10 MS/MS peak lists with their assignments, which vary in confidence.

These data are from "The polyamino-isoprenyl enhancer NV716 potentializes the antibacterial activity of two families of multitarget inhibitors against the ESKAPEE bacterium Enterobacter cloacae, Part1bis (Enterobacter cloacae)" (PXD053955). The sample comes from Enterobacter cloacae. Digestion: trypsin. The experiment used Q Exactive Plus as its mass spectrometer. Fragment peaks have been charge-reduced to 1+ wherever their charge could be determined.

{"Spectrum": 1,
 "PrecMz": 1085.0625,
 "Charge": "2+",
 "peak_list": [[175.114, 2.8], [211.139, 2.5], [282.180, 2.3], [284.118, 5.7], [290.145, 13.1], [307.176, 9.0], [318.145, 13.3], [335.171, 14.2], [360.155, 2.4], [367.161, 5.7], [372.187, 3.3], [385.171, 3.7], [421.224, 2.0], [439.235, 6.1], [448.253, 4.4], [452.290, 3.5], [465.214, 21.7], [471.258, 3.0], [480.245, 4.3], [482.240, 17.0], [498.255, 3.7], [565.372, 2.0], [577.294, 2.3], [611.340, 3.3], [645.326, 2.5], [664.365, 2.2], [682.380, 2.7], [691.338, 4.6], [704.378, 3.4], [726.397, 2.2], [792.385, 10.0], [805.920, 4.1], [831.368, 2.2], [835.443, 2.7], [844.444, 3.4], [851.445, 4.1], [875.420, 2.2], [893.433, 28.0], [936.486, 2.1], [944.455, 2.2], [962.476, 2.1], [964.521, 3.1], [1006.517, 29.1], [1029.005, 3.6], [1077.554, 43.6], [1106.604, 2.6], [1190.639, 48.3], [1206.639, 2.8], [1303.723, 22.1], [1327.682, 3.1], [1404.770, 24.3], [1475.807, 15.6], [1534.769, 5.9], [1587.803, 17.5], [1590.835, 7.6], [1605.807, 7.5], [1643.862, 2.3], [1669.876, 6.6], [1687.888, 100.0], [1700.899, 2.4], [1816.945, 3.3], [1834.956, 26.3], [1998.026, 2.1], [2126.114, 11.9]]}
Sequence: K[Carbamyl]YFPDATILALTTNETTAR (probable, 90%)
Monoisotopic mass: 2168.1113 Da
Precursor error: -0.4 ppm
Order not shown by the fragments: T16-R19
Peak identities: 307.176 (a2); 318.145 (b2-NH3); 335.171 (b2); 360.155 (internal FPD); 385.171 (internal PDAT); 448.253 (y4); 465.214 (b3-NH3); 482.240 (b3); 498.255 (internal PDATI); 577.294 (y5); 611.340 (internal PDATIL); 691.338 (y6); 792.385 (y7); 835.443 (y16-H2O^2+); 844.444 (y16^2+); 875.420 (y8-H2O); 893.433 (y8); 1006.517 (y9); 1077.554 (y10); 1190.639 (y11); 1303.723 (y12); 1404.770 (y13); 1475.807 (y14); 1590.835 (y15); 1669.876 (y16-H2O); 1687.888 (y16); 1816.945 (y17-H2O); 1834.956 (y17); 1998.026 (y18)

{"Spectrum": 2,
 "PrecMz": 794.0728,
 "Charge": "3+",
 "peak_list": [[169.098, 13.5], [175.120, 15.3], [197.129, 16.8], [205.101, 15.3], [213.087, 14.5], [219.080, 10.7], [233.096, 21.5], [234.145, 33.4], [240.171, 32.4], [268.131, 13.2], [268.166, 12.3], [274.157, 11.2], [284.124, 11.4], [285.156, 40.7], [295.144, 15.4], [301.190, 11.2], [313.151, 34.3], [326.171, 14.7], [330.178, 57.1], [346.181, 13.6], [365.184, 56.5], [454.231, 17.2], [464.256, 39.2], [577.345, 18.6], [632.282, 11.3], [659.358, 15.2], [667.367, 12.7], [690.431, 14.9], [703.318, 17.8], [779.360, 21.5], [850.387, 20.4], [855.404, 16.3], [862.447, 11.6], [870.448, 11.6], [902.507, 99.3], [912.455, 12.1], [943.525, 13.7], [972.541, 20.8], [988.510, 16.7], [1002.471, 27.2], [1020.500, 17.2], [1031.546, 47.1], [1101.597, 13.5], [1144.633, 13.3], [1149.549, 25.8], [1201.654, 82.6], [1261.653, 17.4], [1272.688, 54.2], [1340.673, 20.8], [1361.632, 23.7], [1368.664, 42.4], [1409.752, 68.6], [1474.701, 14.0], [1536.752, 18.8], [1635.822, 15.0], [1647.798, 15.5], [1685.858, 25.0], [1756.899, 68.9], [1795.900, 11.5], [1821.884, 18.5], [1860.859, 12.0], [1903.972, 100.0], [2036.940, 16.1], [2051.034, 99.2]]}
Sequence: TGK[Carbamyl]FFAFEHAGIEPDIIVMSK (probable, 90%)
Monoisotopic mass: 2379.1933 Da
Precursor error: +1.4 ppm
Order not shown by the fragments: T1-K3, F7-E8, P14-D15, S20-K21
Peak identities: 213.087 (internal PD); 219.080 (internal MS); 234.145 (y2); 295.144 (internal FF); 313.151 (b3-NH3); 326.171 (internal PDI); 330.178 (b3); 365.184 (y3); 464.256 (y4); 577.345 (y5); 690.431 (y6); 870.448 (y16-NH3^2+); 902.507 (y8); 1031.546 (y9); 1144.633 (y10); 1201.654 (y11); 1272.688 (y12); 1409.752 (y13); 1685.858 (y15); 1756.899 (y16); 1903.972 (y17); 2051.034 (y18)

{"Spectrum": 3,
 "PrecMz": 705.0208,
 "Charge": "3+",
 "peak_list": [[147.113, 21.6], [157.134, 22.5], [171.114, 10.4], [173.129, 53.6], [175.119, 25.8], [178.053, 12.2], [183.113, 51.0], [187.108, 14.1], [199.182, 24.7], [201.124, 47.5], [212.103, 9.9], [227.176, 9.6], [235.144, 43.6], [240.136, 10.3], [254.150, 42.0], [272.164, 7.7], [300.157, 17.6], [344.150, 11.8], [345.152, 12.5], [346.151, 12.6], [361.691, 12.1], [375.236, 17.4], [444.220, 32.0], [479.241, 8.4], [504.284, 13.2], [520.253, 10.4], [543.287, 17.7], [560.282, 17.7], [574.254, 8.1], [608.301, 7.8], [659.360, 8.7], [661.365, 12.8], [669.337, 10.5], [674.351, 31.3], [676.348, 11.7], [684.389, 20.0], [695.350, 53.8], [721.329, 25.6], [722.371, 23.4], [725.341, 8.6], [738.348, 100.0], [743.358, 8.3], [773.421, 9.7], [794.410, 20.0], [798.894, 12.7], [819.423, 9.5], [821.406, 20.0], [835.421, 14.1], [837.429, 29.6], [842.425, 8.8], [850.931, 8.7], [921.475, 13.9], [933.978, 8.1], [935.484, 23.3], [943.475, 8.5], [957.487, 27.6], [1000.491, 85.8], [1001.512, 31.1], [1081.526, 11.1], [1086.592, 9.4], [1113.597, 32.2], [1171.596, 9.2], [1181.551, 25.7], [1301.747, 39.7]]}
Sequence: VTAVEAKEDGIYVSM[Oxidation]EGK[Carbamyl]K (probable, 90%)
Monoisotopic mass: 2112.0409 Da
Precursor error: -0.1 ppm
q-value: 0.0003
Order not shown by the fragments: V1-T2, V4-D9, S14-M15, G17-K18
Peak identities: 147.113 (y1); 173.129 (a2); 183.113 (b2-H2O); 201.124 (b2); 254.150 (b3-H2O); 272.164 (b3); 300.157 (internal AVE); 375.236 (y3); 504.284 (y4); 674.351 (y6-CH4SO); 721.329 (y6-NH3); 738.348 (y6); 773.421 (y7-CH4SO); 798.894 (y14-NH3^2+); 837.429 (y7); 943.475 (b9); 1000.491 (b10); 1113.597 (b11)

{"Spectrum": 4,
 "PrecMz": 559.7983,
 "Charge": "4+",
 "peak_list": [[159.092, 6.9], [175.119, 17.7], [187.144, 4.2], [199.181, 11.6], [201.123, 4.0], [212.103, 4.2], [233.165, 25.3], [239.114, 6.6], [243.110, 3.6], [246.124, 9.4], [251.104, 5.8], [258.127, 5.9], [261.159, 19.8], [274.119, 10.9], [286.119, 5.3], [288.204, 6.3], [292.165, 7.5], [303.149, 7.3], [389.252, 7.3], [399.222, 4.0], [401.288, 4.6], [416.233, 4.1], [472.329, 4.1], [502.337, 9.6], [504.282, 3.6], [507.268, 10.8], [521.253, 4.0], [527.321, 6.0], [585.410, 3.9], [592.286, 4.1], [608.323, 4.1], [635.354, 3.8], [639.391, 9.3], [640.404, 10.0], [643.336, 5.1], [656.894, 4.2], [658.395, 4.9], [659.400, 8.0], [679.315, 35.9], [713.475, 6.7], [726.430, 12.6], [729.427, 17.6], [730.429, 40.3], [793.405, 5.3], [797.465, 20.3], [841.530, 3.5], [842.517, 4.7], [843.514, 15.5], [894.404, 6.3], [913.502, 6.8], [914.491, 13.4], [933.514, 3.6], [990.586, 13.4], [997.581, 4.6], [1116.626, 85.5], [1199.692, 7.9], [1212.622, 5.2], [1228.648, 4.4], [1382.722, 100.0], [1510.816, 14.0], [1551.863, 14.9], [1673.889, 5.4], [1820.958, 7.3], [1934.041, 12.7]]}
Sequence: MK[Carbamyl]LFYKPGAC[Carbamidomethyl]SLASHITLR (likely, 80%) / [Carbamyl]-MKLFYKPGAC[Carbamidomethyl]SLASHITLR (unlikely, 10%)
Too few site-determining ions to place the modification firmly.
Peak identities for the first candidate: 175.119 (y1); 286.119 (b2-NH3); 288.204 (y2); 303.149 (b2); 389.252 (y3); 416.233 (b3); 502.337 (y4); 504.282 (y14^3+); 639.391 (y5); 643.336 (y12^2+); 726.430 (y6); 797.465 (y7); 933.514 (b7-H2O); 997.581 (y9); 1228.648 (y11); 1382.722 (y13); 1510.816 (y14); 1673.889 (y15); 1820.958 (y16); 1934.041 (y17)

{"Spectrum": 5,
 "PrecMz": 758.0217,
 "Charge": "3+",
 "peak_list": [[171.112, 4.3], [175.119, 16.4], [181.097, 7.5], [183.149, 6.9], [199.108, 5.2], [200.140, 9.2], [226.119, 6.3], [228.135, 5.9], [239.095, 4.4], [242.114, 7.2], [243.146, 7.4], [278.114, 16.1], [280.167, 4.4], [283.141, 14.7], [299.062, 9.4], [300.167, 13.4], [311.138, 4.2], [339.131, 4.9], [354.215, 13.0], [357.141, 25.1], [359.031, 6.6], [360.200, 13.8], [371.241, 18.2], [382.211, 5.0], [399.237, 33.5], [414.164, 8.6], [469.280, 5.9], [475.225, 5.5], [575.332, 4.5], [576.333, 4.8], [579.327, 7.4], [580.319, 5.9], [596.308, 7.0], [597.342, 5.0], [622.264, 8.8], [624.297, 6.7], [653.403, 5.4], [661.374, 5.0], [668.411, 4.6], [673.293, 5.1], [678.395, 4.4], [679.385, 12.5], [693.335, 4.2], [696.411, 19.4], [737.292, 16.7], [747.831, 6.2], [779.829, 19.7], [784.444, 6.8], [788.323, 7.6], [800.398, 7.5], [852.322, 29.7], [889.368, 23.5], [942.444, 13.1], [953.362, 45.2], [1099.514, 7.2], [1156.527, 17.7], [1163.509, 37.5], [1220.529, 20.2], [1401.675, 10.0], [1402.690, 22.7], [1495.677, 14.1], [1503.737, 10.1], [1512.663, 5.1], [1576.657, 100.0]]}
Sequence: [Carbamyl]-KAGVPTVPGSDGPLTDDM[Oxidation]DANR (likely, 70%) / K[Carbamyl]AGVPTVPGSDGPLTDDM[Oxidation]DANR (unlikely, 20%)
Too few site-determining ions to place the modification firmly.
Peak identities for the first candidate: 171.112 (internal PT-CO); 175.119 (y1); 181.097 (internal PT-H2O); 199.108 (internal PT); 226.119 (b2-NH3); 228.135 (internal AGV); 242.114 (internal PGS); 243.146 (b2); 283.141 (b3-NH3); 300.167 (b3); 357.141 (internal PGSD); 360.200 (y3); 371.241 (a4); 382.211 (b4-NH3); 399.237 (b4); 414.164 (internal PGSDG); 475.225 (y4); 579.327 (b6-H2O); 580.319 (b6-NH3); 597.342 (b6); 622.264 (y5); 668.411 (a7); 673.293 (y6-CH4SO); 678.395 (b7-H2O); 679.385 (b7-NH3); 696.411 (b7); 737.292 (y6); 779.829 (y15-H2O^2+); 788.323 (y7-CH4SO); 852.322 (y7); 889.368 (y8-CH4SO); 953.362 (y8); 1156.527 (y11-CH4SO); 1163.509 (y10); 1220.529 (y11); 1512.663 (y15-CH4SO); 1576.657 (y15)

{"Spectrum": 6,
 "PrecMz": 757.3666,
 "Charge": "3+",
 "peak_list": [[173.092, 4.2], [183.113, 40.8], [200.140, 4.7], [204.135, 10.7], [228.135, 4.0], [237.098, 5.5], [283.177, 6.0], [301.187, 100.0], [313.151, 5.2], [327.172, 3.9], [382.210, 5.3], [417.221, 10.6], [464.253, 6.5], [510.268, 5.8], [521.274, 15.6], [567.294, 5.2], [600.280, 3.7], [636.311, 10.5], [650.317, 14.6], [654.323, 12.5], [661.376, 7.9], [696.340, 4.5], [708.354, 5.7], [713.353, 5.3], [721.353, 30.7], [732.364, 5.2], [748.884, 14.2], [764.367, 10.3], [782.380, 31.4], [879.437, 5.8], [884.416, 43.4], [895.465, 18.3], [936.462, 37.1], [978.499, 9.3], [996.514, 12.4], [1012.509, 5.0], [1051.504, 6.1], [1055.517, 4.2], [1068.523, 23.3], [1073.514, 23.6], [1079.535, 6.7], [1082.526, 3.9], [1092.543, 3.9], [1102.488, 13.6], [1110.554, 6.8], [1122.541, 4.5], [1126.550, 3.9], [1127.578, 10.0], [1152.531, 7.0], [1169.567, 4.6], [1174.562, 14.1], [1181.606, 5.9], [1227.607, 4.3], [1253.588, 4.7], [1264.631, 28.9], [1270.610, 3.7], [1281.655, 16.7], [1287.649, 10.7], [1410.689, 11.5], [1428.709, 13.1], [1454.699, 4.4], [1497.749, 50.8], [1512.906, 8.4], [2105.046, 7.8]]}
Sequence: TAWLLEHEAPDAKSADANIAF (unlikely, 30%) / something else (likely, 70%)
Peak identities: 173.092 (b2); 417.221 (b7-H2O^2+); 464.253 (y4); 650.317 (y6); 721.353 (y7); 936.462 (y9); 1051.504 (b9); 1122.541 (y11); 2105.046 (b20)

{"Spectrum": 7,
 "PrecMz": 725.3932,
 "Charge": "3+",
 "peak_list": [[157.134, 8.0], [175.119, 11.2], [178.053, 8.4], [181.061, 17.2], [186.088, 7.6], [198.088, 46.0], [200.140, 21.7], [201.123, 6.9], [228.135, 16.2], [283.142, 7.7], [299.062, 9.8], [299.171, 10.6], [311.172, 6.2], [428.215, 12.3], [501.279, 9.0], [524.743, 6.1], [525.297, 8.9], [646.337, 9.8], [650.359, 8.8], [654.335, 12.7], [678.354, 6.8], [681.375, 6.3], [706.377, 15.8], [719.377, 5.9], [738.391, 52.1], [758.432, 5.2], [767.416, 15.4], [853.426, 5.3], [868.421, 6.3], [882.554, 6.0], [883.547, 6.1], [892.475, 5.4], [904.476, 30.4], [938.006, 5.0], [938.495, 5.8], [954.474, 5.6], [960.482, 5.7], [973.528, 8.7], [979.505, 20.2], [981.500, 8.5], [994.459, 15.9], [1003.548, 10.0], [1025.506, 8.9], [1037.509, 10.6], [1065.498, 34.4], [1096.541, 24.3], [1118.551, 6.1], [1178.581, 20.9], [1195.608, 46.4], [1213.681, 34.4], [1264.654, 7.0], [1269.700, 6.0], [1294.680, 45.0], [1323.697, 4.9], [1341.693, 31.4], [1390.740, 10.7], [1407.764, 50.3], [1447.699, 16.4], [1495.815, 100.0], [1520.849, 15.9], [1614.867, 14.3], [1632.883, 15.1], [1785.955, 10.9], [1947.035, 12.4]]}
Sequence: NLAELHPGQPIVHLEHGVGR selected as M+1 (confident, 99%)
Monoisotopic mass: 2172.1552 Da
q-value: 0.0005
Order not shown by the fragments: N1-L2, P7-Q9, P10-I11, G17-G19
Peak identities: 175.119 (y1); 200.140 (a2); 228.135 (b2); 283.142 (internal PGQ); 299.171 (b3); 428.215 (b4); 525.297 (y5); 650.359 (a6); 654.335 (y6); 678.354 (b6); 719.377 (p-NH3^3+); 767.416 (y7); 904.476 (y8); 938.006 (y17^2+); 960.482 (b9); 973.528 (y18^2+); 1003.548 (y9); 1213.681 (y11); 1269.700 (b12); 1495.815 (y14); 1614.867 (y15-H2O); 1632.883 (y15); 1785.955 (b16)

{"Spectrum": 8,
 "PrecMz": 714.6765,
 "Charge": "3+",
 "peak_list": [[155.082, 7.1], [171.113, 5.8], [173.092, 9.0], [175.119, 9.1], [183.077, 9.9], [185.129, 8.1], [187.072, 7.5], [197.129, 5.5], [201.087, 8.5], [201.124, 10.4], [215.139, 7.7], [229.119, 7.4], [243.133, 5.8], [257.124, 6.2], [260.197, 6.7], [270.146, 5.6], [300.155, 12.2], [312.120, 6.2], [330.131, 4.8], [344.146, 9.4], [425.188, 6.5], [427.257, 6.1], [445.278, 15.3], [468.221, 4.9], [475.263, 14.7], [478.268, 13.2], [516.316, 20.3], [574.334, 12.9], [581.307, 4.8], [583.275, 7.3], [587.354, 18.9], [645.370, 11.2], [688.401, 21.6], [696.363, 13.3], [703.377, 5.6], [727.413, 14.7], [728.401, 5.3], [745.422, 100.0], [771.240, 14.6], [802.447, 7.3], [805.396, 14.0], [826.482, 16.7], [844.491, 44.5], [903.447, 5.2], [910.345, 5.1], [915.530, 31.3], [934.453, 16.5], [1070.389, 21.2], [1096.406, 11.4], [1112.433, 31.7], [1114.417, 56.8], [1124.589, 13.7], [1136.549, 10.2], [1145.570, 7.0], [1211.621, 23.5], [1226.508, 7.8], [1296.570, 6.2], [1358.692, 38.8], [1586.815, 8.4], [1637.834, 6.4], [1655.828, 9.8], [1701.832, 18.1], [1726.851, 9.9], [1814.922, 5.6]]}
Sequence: SGETEDATIADLAVGTAAGQIK and an aluminium ion in place of three protons (+23.958 Da), position not fixed by the fragments (possible, 40%) / something else (possible, 60%)
Peak identities: 155.082 (internal AT-H2O); 171.113 (internal AV); 173.092 (internal AT); 185.129 (internal IA); 187.072 (internal DA); 197.129 (internal TI-H2O); 201.124 (internal DL-CO); 215.139 (internal TI); 229.119 (internal DL); 257.124 (internal AGQ); 260.197 (y2); 300.155 (internal IAD); 445.278 (y4); 516.316 (y5); 587.354 (y6); 688.401 (y7); 727.413 (y8-H2O); 728.401 (y8-NH3); 745.422 (y8); 826.482 (y9-H2O); 844.491 (y9); 910.345 (b9-H2O); 915.530 (y10); 1096.406 (b11-H2O); 1114.417 (b11)

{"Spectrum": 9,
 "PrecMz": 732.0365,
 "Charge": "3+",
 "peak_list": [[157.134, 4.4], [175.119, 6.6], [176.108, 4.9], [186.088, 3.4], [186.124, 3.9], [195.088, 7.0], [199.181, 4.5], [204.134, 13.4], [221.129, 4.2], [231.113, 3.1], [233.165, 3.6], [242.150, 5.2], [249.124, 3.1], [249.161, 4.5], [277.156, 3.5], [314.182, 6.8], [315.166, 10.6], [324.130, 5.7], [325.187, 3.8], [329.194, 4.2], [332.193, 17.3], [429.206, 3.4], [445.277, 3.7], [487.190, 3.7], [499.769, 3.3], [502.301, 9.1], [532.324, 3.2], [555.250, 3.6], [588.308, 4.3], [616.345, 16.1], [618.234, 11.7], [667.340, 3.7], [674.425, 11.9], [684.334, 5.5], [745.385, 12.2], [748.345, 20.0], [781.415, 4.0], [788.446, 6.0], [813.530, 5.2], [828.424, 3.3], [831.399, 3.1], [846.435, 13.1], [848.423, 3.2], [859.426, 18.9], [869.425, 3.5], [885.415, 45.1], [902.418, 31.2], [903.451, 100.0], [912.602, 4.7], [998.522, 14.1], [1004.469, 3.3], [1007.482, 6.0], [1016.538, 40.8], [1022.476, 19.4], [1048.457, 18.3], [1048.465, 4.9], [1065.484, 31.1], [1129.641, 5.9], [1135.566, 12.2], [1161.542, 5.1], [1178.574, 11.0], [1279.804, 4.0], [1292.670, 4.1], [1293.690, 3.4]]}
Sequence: GHEYMLK[Carbamyl]YLLGTENGIQGK (probable, 90%)
Monoisotopic mass: 2193.0888 Da
Precursor error: -0.5 ppm
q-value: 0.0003
Order not shown by the fragments: G1-H2, L6-K7, G18-K19
Peak identities: 186.088 (internal QG); 186.124 (y2-H2O); 195.088 (b2); 204.134 (y2); 242.150 (internal IQ); 249.161 (internal YL-CO); 277.156 (internal YL); 314.182 (y3-H2O); 315.166 (y3-NH3); 324.130 (b3); 332.193 (y3); 445.277 (y4); 487.190 (b4); 499.769 (y10-H2O^2+); 502.301 (y5); 616.345 (y6); 618.234 (b5); 667.340 (y17^3+); 745.385 (y7); 828.424 (y8-H2O); 846.435 (y8); 902.418 (b7); 903.451 (y9); 998.522 (y10-H2O); 1016.538 (y10); 1048.457 (b8-NH3); 1065.484 (b8); 1161.542 (b9-NH3); 1178.574 (b9)

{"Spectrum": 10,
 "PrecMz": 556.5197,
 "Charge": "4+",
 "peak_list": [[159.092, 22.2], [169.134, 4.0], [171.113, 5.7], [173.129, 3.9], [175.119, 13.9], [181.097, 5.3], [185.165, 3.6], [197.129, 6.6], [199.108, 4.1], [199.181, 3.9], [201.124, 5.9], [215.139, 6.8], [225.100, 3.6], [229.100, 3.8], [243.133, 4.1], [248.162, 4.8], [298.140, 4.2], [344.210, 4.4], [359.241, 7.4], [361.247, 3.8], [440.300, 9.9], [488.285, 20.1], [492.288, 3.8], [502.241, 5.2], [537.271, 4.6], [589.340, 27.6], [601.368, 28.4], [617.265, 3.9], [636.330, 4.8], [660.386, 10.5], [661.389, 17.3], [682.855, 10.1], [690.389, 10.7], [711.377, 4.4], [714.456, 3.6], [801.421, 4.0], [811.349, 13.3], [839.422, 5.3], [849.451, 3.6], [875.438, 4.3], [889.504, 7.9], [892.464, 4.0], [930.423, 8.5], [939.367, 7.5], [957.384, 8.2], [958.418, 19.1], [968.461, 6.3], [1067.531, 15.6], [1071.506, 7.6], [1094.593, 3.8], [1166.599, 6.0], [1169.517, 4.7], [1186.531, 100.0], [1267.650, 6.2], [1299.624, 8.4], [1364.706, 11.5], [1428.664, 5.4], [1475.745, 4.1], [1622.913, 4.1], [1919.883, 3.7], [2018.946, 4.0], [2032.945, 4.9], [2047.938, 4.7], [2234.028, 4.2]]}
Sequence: [Carbamidomethyl]-RFMDDHGFLDIETPMLTK (unlikely, 15%) / RFM[Carbamidomethyl]DDHGFLDIETPMLTK (unlikely, 5%) / something else (likely, 80%)
Too few site-determining ions to place the modification firmly.
Peak identities for the first candidate: 248.162 (y2); 361.247 (y3); 492.288 (y4); 589.340 (y5); 690.389 (y6); 801.421 (y7-H2O)